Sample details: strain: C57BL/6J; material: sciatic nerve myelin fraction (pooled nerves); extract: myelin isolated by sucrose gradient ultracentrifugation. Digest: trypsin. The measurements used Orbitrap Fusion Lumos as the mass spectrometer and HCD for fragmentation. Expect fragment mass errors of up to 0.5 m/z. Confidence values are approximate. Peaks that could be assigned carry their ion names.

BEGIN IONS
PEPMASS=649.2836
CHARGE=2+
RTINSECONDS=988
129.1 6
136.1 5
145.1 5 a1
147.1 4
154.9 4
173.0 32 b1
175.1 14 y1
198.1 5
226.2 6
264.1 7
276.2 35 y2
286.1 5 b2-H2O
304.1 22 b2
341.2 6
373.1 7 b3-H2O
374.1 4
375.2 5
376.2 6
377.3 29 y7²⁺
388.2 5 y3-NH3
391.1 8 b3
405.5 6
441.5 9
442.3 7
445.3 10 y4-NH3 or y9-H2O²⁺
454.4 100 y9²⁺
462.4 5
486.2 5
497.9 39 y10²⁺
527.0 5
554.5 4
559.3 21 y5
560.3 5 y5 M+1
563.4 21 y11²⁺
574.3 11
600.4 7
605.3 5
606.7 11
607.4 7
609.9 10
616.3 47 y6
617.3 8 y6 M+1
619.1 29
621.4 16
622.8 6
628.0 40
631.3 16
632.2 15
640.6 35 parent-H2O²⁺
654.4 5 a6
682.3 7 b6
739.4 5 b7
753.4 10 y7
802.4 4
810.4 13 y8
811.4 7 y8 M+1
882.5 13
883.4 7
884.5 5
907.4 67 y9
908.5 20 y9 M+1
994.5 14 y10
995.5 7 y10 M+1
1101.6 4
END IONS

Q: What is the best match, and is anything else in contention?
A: [+43.0058]-EMSPGHGPGETR
ID confidence: 85%
Competing matches: nothing close

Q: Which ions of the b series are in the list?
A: b1, b2, b3, b6 and b7.

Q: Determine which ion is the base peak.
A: The peak at m/z 454.4 is the ion y9²⁺, which here means the last 9 residues (PGHGPGETR), charge 2+.